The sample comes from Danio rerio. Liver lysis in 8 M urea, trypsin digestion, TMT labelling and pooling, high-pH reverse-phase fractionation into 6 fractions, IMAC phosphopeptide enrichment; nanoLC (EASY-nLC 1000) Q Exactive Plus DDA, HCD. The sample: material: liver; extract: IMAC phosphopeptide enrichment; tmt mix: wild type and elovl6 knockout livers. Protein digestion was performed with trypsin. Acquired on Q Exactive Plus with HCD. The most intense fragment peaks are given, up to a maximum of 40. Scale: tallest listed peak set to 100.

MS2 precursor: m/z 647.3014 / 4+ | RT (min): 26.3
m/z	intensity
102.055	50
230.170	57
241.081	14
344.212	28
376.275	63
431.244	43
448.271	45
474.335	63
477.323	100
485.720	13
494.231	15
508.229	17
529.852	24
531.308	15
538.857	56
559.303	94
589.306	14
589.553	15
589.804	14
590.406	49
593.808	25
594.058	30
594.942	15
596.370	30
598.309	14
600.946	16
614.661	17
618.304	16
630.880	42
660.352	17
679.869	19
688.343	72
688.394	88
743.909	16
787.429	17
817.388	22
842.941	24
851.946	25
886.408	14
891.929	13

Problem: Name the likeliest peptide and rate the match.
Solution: (tmt)-NSQEES(ph)EDS(ph)DEK(tmt)LTK(tmt)
How sure: 99%
Not ruled out: nothing close

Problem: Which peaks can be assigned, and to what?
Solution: immonium E (102.055); tag ion (230.170); b1 (344.212); y1 (376.275); b2 (431.244); y4++ (474.335); y2 (477.323); y5-H2O++ (529.852); a3 (531.308); y5++ (538.857); b3 (559.303); y3 (590.406); y6++ (596.370); y7-H3PO4++ (630.880); a4 (660.352); y7++ (679.869); b4 (688.343); y8-H3PO4++ (688.394); b5 (817.388); b6-H3PO4 (886.408)

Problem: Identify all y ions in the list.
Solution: y1, y2, y3, y4, y5, y6 and y7.

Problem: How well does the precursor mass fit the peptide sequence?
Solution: Taking 647.3012 as the calculated m/z, the error equals +0.4 ppm.